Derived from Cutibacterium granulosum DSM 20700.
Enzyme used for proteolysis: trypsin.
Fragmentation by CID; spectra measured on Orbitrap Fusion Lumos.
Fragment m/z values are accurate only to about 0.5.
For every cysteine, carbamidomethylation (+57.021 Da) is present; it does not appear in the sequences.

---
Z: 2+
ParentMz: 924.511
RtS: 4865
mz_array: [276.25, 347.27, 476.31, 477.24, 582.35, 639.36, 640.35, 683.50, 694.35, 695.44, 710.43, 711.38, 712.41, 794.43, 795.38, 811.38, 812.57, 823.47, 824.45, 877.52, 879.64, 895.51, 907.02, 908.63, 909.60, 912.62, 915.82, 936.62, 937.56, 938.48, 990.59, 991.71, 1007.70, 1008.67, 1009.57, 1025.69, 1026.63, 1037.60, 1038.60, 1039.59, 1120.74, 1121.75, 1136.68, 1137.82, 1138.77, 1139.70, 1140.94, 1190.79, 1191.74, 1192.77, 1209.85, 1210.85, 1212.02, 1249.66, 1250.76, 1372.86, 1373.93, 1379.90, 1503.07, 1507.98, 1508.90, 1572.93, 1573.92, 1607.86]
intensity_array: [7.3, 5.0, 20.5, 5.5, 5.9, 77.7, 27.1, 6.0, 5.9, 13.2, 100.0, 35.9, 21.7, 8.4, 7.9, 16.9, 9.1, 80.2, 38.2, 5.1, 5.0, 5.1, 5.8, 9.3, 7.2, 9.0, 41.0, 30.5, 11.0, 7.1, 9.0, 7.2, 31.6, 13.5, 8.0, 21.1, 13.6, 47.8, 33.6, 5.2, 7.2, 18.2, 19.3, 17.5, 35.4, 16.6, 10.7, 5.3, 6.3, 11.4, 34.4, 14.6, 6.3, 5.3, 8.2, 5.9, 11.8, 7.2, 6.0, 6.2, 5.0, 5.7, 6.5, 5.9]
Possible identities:
1) QLVEELVTLLAYEATR 99%
Neutral mass: 1847.007 Da
Labelled peaks:
- 276.25: y2
- 347.27: y3
- 476.31: y4
- 477.24: y4 iso1
- 582.35: b5-NH3
- 639.36: y5
- 640.35: y5 iso1
- 694.35: b6-H2O
- 695.44: b6-NH3
- 710.43: y6
- 711.38: y6 iso1
- 712.41: b6
- 794.43: b7-NH3
- 811.38: b7
- 812.57: b7 iso1
- 823.47: y7
- 824.45: y7 iso1
- 895.51: b8-NH3
- 912.62: b8
- 915.82: p-H2O++
- 936.62: y8
- 937.56: y8 iso1
- 1007.70: b9-H2O
- 1008.67: b9-H2O iso1
- 1025.69: b9
- 1026.63: b9 iso1
- 1037.60: y9
- 1038.60: y9 iso1
- 1120.74: b10-H2O
- 1121.75: b10-NH3
- 1136.68: y10
- 1137.82: y10 iso1
- 1138.77: b10
- 1139.70: b10 iso1
- 1191.74: b11-H2O
- 1192.77: b11-NH3
- 1209.85: b11
- 1210.85: b11 iso1
- 1249.66: y11
- 1372.86: b12
- 1507.98: y13
- 1508.90: y13 iso1
- 1572.93: b14
- 1573.92: b14 iso1